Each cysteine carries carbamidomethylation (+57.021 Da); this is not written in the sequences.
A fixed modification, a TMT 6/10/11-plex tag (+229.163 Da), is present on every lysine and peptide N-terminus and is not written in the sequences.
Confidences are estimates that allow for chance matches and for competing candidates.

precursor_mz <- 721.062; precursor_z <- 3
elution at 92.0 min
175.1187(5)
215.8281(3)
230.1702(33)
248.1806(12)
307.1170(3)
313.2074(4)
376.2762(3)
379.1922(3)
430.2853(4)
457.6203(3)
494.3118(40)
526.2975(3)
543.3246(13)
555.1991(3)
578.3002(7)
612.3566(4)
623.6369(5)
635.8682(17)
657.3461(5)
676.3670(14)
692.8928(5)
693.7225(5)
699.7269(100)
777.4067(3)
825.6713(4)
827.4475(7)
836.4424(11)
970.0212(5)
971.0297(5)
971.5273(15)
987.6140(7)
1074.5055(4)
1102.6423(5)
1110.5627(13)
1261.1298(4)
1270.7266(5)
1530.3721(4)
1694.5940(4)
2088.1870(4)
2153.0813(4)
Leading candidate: M[Oxidation]LGETNPADSKPGTIR
Estimated confidence: 99%
Alternative assignments: none
Modifications: oxidation on M1 | Calculated mass: 2160.1614 Da | Backbone bonds with an ion: 7 of 15 | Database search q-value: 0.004 | Order not shown by the fragments: M1-L2, G3-T5, P7-A8, S10-K11, P12-I15
Peak assignments:
175.1187(5) y1
215.8281(3) ?
230.1702(33) tag ion
248.1806(12) ?
307.1170(3) ?
313.2074(4) ?
376.2762(3) ?
379.1922(3) ?
430.2853(4) ?
457.6203(3) ?
494.3118(40) y7++
526.2975(3) y5-NH3
543.3246(13) y5
555.1991(3) ?
578.3002(7) ?
612.3566(4) b4-CH4SO
623.6369(5) ?
635.8682(17) y10++
657.3461(5) ?
676.3670(14) ?
692.8928(5) y11++
693.7225(5) ?
699.7269(100) precursor-CH4SO+++
777.4067(3) b5
825.6713(4) ?
827.4475(7) y14-H2O++
836.4424(11) y14++
970.0212(5) ?
971.0297(5) ?
971.5273(15) ?
987.6140(7) y7
1074.5055(4) ?
1102.6423(5) y8
1110.5627(13) b9-CH4SO
1261.1298(4) ?
1270.7266(5) y10
1530.3721(4) ?
1694.5940(4) ?
2088.1870(4) ?
2153.0813(4) ?

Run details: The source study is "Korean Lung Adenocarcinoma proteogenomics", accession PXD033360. The biological source of the sample is Homo sapiens. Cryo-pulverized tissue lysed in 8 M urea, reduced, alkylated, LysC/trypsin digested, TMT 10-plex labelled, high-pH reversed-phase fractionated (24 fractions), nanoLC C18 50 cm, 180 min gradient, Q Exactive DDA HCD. The sample: material: lung tissue; clinical group: never-smoker lung adenocarcinoma without EGFR or ALK alteration; extract: tryptic peptides, high-pH reversed-phase fraction, global proteome; fraction: 12. Enzyme used for proteolysis: trypsin. The mass spectrometer used was Q Exactive, with HCD as the fragmentation method.